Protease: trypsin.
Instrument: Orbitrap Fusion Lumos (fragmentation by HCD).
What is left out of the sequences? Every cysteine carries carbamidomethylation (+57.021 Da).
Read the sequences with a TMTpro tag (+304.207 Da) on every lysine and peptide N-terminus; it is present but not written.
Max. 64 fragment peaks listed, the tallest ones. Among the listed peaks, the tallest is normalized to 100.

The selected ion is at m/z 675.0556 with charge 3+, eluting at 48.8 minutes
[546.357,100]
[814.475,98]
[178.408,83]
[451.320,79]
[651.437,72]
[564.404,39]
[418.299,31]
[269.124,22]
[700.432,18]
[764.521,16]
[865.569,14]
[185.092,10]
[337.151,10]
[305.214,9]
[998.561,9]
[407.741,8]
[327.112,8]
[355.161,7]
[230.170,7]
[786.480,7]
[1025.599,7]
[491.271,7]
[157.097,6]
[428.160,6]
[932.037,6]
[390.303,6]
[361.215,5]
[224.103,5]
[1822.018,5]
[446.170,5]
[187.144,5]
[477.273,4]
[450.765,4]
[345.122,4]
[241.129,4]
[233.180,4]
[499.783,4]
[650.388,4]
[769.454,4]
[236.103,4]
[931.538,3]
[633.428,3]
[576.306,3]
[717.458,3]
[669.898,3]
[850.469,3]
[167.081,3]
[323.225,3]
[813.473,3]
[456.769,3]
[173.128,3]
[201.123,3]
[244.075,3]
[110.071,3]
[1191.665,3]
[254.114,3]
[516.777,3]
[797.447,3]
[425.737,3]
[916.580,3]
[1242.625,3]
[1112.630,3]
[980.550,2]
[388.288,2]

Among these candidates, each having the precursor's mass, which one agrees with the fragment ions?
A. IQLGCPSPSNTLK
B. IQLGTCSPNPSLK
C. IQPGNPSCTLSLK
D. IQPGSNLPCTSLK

(C)

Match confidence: 0.99
Marked peaks: y1 at 451.320 | y2 at 564.404 | y3 at 651.437 | y4 at 764.521 | y5 at 865.569 | y6 at 1025.599 | y7 at 1112.630 | b1 at 418.299 | b2 at 546.357 | b4 at 700.432 | b5 at 814.475 | b7 at 998.561 | y3-H2O at 633.428 | y8-H2O at 1191.665 | b5-NH3 at 797.447 | b7-H2O at 980.550 | a1 at 390.303 | a5 at 786.480 | internal PS-CO at 157.097 | internal PS-H2O at 167.081 | internal LS-CO at 173.128 | internal PS at 185.092 | internal LS at 201.123 | internal PGN at 269.124 | internal PSC-H2O at 327.112 | internal PSC at 345.122 | internal PSCT at 446.170 | tag ion at 305.214